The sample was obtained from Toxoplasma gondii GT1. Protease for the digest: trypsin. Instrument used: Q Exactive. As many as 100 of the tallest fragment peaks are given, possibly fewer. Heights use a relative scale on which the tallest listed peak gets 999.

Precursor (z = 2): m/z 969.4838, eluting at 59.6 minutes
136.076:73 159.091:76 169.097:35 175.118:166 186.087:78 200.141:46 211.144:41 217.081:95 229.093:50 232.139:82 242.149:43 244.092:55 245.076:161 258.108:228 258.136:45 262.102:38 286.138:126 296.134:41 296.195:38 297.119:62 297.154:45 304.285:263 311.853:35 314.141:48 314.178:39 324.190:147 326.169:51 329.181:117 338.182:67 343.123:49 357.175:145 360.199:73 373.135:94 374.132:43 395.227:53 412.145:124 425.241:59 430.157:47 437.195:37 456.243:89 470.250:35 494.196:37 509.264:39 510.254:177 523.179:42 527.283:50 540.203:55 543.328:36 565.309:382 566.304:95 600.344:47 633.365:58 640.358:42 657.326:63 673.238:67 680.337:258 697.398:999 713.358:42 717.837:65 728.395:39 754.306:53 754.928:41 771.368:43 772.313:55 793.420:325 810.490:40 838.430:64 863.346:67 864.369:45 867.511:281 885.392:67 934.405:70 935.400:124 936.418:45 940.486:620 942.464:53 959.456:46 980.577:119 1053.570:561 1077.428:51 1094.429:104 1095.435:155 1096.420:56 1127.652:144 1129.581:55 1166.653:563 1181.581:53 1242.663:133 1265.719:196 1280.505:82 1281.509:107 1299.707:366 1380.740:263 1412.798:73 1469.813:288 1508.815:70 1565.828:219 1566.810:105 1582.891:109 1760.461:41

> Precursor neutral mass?
The expression (m/z − 1.00728) × 2 evaluates to 1936.953 Da.

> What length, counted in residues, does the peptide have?
Length: 16 residues.

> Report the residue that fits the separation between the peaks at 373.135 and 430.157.
That is a gap of 57.022, so it matches glycine (G) (residue mass 57.021).

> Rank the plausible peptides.
DEQGQDVLLFIDNIYR, probability 99%

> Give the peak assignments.
940.486 y7, 1166.653 y9, 1053.570 y8, 565.309 y4, 793.420 y6, 1380.740 y11, 680.337 y5, 1565.828 y13, 1265.719 y10, 175.118 y1, 245.076 b2, 412.145 b4-H2O, 217.081 a2, 373.135 b3, 456.243 int. QDVL, 186.087 int. QG, 136.076 Y immonium, 1508.815 y12, 885.392 b8, 673.238 b6, 338.182 y2, 633.365 y10^2, 244.092 int. QD, 540.203 b5-H2O, 772.313 b7, 430.157 b4
Probably mixed in: ADAVLGLGDFLGIPGPLSAR, 2+, precursor 970.04. Ions: 258.108 b3, 357.175 b4, 527.283 b6, 543.328 y5, 600.344 y6, 697.398 y7, 1127.652 y11, 1129.581 b12, 1242.663 b13, 1299.707 y13, 1469.813 y15, 1582.891 y16